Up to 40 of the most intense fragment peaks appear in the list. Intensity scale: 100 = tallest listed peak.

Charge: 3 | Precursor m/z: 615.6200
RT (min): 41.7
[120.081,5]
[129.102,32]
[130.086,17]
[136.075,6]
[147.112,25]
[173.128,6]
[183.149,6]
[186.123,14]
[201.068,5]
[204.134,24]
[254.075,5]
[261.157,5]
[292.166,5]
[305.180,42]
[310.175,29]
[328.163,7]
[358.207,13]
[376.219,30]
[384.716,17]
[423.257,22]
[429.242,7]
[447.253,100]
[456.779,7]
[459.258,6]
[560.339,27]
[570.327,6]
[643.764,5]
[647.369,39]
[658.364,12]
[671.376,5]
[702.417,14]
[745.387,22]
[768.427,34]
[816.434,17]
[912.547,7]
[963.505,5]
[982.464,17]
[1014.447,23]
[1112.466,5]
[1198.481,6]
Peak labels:
  147.11 y1 +K
  204.13 y2 +G
  305.18 y3 +T
  376.22 y4 +A
  447.25 y5 +A
  560.34 y6 +I
  647.37 y7 +S
  1198.48 b10
  129.10 y1-H2O
  130.09 y1-NH3
  186.12 y2-H2O
  358.21 y4-H2O
  429.24 y5-H2O
Call: [Acetyl]-TPSDTHNKDC[Carbamidomethyl]SIAATGK, high, 90%
PTMs: acetylation on the N-terminus and carbamidomethylation on C10; Intensity explained: 55%; Organism: Homo sapiens; Measured neutral mass: 1843.838 Da

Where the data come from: Taxon: Homo sapiens. Enzyme used for proteolysis: trypsin. The method of fragmentation was HCD.